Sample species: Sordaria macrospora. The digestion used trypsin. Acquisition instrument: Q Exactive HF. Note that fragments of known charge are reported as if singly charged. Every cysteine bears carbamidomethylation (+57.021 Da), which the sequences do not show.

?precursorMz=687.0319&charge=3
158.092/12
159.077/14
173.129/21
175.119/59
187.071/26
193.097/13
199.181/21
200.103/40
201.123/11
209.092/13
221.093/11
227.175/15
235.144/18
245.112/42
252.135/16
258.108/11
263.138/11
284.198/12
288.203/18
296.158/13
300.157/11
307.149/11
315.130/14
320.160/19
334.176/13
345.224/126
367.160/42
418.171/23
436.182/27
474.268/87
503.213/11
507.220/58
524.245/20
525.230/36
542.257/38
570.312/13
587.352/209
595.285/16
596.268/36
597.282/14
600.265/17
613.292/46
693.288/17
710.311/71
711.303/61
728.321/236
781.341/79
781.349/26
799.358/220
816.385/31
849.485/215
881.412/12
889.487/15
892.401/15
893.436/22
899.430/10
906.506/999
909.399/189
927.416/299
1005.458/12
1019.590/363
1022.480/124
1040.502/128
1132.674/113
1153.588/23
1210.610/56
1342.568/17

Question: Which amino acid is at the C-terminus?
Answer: R, that is, arginine.

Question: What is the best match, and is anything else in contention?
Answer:
* QPASSAADAQLLGYVLEGIR (99%)

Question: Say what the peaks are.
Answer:
- 158.09: y1-NH3
- 159.08: AS internal
- 175.12: y1
- 187.07: AD internal
- 193.10: GY-CO internal
- 199.18: LL-CO internal
- 200.10: AQ internal
- 209.09: b2-NH3
- 221.09: GY internal
- 227.18: LL internal
- 235.14: YV-CO internal
- 258.11: AAD internal
- 263.14: YV internal
- 284.20: LLG internal
- 288.20: y2
- 300.16: LEG internal
- 315.13: DAQ internal
- 320.16: GYV internal
- 334.18: LGY internal
- 345.22: y3
- 367.16: b4-NH3
- 474.27: y4
- 524.25: b6-H2O
- 525.23: b6-NH3
- 542.26: b6
- 587.35: y5
- 595.29: b7-H2O
- 596.27: b7-NH3
- 613.29: b7
- 710.31: b8-H2O
- 728.32: b8
- 781.35: b9-H2O
- 799.36: b9
- 849.49: y7
- 889.49: y8-NH3
- 906.51: y8
- 909.40: b10-H2O
- 927.42: b10
- 1019.59: y9
- 1040.50: b11
- 1132.67: y10
- 1153.59: b12
- 1210.61: b13

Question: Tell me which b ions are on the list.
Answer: b6, b7, b8, b9, b10, b11, b12 and b13.

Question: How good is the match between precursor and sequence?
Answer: By calculation the m/z is 687.0321, which means an error of -0.3 ppm.